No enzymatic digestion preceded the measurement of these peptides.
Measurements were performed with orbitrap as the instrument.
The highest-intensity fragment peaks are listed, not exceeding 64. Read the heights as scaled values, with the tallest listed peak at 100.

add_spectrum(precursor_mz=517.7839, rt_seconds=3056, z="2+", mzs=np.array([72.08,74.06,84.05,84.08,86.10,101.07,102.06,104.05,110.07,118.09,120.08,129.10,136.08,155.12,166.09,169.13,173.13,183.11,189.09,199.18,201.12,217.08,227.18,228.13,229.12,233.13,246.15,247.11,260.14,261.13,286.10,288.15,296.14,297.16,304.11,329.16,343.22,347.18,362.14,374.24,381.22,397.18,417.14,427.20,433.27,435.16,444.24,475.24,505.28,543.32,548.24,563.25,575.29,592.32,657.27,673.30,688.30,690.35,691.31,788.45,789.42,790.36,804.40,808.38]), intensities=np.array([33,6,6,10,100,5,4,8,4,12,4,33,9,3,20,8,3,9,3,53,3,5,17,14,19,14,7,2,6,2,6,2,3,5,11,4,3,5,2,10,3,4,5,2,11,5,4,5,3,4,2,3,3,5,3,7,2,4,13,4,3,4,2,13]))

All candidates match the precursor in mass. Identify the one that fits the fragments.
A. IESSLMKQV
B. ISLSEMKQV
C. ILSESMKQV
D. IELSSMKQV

It is C, ILSESMKQV. Matched b and y ion counts: 5 for A, 6 for B, 8 for C and 6 for D.

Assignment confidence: 99%
Identified fragments:
| m/z | ion |
|---|---|
| 72.08 | immonium V |
| 84.05 | immonium E-H2O |
| 84.08 | immonium K-NH3 |
| 86.10 | immonium L/I |
| 101.07 | immonium Q |
| 102.06 | immonium E |
| 104.05 | immonium M |
| 118.09 | y1 |
| 173.13 | internal-LS-CO |
| 183.11 | internal-LS-H2O |
| 189.09 | internal-SE-CO |
| 199.18 | a2 |
| 201.12 | internal-LS |
| 217.08 | internal-SE |
| 227.18 | b2 |
| 228.13 | y2-H2O |
| 229.12 | y2-NH3 |
| 246.15 | y2 |
| 260.14 | internal-MK |
| 286.10 | internal-SES-H2O |
| 288.15 | y5-NH3 2+ |
| 304.11 | internal-SES |
| 347.18 | internal-SMK |
| 374.24 | y3 |
| 435.16 | internal-SESM |
| 475.24 | internal-SMKQ |
| 505.28 | y4 |
| 575.29 | y5-NH3 |
| 592.32 | y5 |
| 789.42 | b7 |
| 808.38 | y7 |